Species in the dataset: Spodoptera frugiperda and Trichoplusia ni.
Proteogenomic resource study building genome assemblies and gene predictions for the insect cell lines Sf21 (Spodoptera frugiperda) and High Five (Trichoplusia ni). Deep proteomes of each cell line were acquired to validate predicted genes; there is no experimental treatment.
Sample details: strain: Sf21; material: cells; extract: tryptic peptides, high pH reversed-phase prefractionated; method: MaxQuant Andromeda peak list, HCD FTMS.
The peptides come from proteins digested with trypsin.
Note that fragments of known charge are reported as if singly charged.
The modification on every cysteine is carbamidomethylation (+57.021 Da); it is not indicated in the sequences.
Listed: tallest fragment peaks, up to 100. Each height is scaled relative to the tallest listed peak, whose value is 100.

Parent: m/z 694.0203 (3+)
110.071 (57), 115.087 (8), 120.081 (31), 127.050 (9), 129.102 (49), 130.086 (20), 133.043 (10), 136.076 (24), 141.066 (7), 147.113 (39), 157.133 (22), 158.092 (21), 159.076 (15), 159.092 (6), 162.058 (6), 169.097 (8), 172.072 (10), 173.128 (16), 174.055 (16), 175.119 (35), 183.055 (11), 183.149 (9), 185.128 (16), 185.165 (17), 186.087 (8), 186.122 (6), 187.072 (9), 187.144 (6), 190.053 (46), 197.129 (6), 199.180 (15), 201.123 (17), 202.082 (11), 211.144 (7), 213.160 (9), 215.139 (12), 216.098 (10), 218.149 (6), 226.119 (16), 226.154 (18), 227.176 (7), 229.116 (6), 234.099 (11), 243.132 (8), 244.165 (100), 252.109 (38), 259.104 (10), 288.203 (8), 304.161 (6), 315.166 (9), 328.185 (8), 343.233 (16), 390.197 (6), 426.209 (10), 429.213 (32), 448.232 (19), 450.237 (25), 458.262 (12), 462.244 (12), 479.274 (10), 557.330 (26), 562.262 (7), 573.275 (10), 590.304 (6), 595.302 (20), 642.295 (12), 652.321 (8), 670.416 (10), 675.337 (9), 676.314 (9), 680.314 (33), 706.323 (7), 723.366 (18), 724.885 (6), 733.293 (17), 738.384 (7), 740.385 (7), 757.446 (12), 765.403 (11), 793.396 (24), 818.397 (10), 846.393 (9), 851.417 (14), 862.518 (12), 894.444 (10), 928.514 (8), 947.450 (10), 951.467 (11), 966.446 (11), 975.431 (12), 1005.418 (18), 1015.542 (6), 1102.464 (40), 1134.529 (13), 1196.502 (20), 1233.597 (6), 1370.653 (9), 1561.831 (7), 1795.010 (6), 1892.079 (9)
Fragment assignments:
  110.071 imm H
  129.102 y1-H2O
  130.086 y1-NH3
  147.113 y1
  159.092 imm W
  226.154 y2-H2O
  234.099 b3-H2O
  244.165 y2
  252.109 b3
  259.104 int. GNS
  315.166 int. NSI
  328.185 int. IVD
  343.233 y3
  429.213 int. PLW(+31.99)
  458.262 y4
  462.244 b5
  557.330 y5
  652.321 a6
  670.416 y6
  680.314 b6
  757.446 y7
  765.403 a7
  793.396 b7
  894.444 b8
  928.514 y9
  951.467 b9
  1015.542 y10
  1134.529 b11-H2O
Putative peptide: GGHPLW(+31.99)ITGNSGNSIVDVPK
Estimated probability: 0.90
Other candidates: none in contention
Modifications: dioxidation on W6; Formula: C91H142N26O30; Calculated mass: 2079.0385 Da; Backbone bonds with an ion: 15 of 19; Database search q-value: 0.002; Observed mass: 2079.039 Da; Order not shown by the fragments: G1-H3, P4-L5, G12-N13